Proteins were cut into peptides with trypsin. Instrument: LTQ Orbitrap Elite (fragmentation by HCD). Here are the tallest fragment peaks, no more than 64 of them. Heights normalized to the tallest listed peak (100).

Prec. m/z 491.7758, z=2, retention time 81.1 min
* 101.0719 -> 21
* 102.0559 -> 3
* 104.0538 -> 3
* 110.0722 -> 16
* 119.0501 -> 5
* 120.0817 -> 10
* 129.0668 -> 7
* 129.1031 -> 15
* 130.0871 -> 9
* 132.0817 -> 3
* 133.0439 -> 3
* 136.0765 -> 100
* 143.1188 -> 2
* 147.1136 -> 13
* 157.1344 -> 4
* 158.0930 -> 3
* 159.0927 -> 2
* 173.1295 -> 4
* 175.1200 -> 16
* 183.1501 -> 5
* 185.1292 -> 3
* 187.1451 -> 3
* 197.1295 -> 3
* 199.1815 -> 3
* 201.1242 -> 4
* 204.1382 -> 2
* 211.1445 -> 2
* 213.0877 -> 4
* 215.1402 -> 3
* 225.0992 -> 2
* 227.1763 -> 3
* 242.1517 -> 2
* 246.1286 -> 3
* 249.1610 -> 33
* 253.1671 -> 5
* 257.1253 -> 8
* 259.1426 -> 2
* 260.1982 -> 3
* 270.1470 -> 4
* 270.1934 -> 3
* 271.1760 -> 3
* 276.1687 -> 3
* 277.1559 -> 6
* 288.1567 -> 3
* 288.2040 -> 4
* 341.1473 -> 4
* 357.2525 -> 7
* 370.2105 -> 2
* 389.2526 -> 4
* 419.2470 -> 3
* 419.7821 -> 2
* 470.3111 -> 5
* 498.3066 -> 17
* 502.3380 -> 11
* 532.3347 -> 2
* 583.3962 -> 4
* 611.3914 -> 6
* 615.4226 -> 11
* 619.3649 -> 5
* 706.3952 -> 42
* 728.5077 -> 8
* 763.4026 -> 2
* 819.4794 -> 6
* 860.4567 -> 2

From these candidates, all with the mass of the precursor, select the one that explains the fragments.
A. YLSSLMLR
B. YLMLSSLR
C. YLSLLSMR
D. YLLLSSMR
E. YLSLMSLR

A: YLSSLMLR. Looking at matched b and y ions, we get 8 for A, 5 for B, 5 for C, 4 for D and 6 for E.

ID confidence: 0.99
Annotated peaks:
104.0538  Imm-M
136.0765  Imm-Y
158.0930  y1-17
173.1295  int. LS-28
175.1200  y1
201.1242  int. LS
249.1610  a2
259.1426  b2-18
270.1470  int. LSS-18
271.1760  y2-17
277.1559  b2
288.1567  int. LSS
288.2040  y2
419.2470  y3
532.3347  y4
619.3649  y5
706.3952  y6
819.4794  y7
Looks chimeric with: IRVELPDQYPIK, charge 3, m/z 490.95; its peaks: y1 147.1136, y2 260.1982, b2 270.1934, y3 357.2525, b4 498.3066, b5 611.3914, y6 763.4026, y7 860.4567